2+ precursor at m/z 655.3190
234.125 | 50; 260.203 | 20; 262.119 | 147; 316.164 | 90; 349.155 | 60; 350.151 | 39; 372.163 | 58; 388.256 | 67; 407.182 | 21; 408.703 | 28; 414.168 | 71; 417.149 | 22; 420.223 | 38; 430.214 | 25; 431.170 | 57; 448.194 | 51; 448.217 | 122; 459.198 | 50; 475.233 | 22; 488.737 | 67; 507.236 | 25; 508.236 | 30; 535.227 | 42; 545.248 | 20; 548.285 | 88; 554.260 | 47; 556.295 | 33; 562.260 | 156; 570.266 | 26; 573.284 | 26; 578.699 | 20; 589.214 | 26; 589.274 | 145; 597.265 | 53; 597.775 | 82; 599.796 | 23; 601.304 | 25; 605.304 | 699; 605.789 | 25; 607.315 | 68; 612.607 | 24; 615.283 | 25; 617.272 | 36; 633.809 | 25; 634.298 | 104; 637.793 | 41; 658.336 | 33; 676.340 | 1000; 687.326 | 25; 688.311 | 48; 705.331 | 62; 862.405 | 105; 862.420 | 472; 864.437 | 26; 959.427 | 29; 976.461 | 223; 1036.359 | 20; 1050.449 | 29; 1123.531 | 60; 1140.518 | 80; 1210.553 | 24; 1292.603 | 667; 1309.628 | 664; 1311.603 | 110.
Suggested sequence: VSFNWAGC[Carbamidomethyl]GALK
Confidence: 99%
Modifications: carbamidomethylation on C8
Formula: C59H88N16O16S
Theoretical neutral mass: 1308.6285 Da
Backbone bonds with an ion: 9 of 11
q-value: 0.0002
Protein match: Uncharacterized protein (Amuc_0435, B2UNG1)
Protein positions: 256-267
Annotated peaks: 388.256 = y4; 548.285 = y5; 605.304 = y6; 676.340 = y7; 862.420 = y8; 976.461 = y9; 488.737 = y9^2+; 1123.531 = y10; 562.260 = y10^2+; 1210.553 = y11; 605.789 = y11^2+; 448.217 = b4; 634.298 = b5; 705.331 = b6; 1050.449 = b10; 959.427 = y9-NH3; 597.265 = y11-NH3^2+; 316.164 = b3-H2O; 430.214 = b4-H2O; 617.272 = b5-NH3; 687.326 = b6-H2O; 688.311 = b6-NH3; 420.223 = a4; 1309.628 = prec; 234.125 = int. FN-CO; 262.119 = int. FN; 372.163 = int. NWA; 448.194 = int. FNW; 535.227 = int. SFNW

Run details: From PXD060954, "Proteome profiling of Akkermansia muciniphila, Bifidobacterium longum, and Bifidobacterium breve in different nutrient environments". Material from Akkermansia muciniphila ATCC BAA-835 was analysed. Experimental condition: strain: ATCC BAA-835; treatment: monoculture; medium: BHI base medium; material: cell pellet; time: 24 h. Peptides were generated by digestion with trypsin. Instrument: timsTOF Pro.